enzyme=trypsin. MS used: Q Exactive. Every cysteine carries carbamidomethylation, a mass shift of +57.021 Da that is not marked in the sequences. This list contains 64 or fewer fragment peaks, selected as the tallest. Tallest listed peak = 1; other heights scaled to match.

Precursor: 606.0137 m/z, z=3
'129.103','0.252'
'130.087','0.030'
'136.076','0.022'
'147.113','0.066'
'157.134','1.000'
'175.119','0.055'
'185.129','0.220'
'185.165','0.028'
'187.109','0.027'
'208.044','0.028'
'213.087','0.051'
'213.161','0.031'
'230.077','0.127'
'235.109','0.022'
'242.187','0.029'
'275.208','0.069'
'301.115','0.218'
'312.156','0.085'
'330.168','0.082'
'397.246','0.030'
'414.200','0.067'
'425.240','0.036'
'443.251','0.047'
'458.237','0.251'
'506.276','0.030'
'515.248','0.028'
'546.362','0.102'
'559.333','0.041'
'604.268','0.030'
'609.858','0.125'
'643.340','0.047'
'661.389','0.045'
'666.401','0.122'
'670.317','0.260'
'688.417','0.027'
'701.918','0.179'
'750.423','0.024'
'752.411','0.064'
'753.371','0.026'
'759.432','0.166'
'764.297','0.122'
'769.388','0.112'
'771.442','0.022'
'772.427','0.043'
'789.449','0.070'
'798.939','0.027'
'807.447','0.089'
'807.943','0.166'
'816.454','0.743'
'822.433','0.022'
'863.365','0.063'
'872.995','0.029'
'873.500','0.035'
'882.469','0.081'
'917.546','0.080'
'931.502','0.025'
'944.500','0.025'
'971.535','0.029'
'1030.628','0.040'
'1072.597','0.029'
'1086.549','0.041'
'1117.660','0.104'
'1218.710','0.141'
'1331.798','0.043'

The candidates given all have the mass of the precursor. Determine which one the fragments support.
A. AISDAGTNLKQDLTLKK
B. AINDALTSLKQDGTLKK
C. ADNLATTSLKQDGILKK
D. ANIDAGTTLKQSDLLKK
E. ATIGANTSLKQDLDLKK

The answer is B, AINDALTSLKQDGTLKK.

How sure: almost certain
Assignments: 129.10 [y1-H2O+], 130.09 [y1-NH3+], 147.11 [y1+], 157.13 [a2+], 185.13 [b2+], 230.08 [internal ND], 242.19 [internal LK], 275.21 [y2+], 301.12 [internal NDA], 414.20 [b4+], 546.36 [y5+], 559.33 [y10++], 609.86 [y11++], 661.39 [y6+], 666.40 [y12++], 701.92 [y13++], 750.42 [y14-H2O++], 759.43 [y14++], 771.44 [y7-H2O+], 772.43 [y7-NH3+], 789.45 [y7+], 807.45 [y15-H2O++], 807.94 [y15-NH3++], 816.45 [y15++], 873.00 [y16++], 873.50 [y16++ isotope], 917.55 [y8+], 1030.63 [y9+], 1117.66 [y10+], 1218.71 [y11+], 1331.80 [y12+]
Probably mixed in: ETVIVPDPADR, charge 2, m/z 606.32; its peaks: 175.12 [y1+], 330.17 [b3+], 443.25 [b4+], 458.24 [y4+], 670.32 [y6+], 769.39 [y7+], 882.47 [y8+]